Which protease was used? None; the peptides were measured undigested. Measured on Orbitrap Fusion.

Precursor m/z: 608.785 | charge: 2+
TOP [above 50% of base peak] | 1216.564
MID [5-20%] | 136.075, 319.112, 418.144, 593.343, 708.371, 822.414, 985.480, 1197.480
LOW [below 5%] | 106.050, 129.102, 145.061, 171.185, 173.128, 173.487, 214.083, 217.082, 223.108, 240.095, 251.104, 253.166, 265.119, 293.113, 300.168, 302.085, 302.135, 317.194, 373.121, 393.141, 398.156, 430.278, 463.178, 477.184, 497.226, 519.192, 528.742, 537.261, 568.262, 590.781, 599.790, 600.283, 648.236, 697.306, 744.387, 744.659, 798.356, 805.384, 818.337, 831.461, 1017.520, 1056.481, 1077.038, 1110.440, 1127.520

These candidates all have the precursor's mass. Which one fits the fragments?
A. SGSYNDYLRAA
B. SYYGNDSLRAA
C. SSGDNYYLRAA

Option A.

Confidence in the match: 0.99
Labelled peaks: [(136.075, "Imm-Y"), (145.061, "b2"), (214.083, "b3-H2O"), (300.168, "y3-NH3"), (317.194, "y3"), (393.141, "internal-YND"), (430.278, "y4"), (528.742, "b9²⁺"), (593.343, "y5"), (708.371, "y6"), (805.384, "y7-NH3"), (822.414, "y7"), (985.480, "y8"), (1056.481, "b9"), (1127.520, "b10"), (1216.564, "parent")]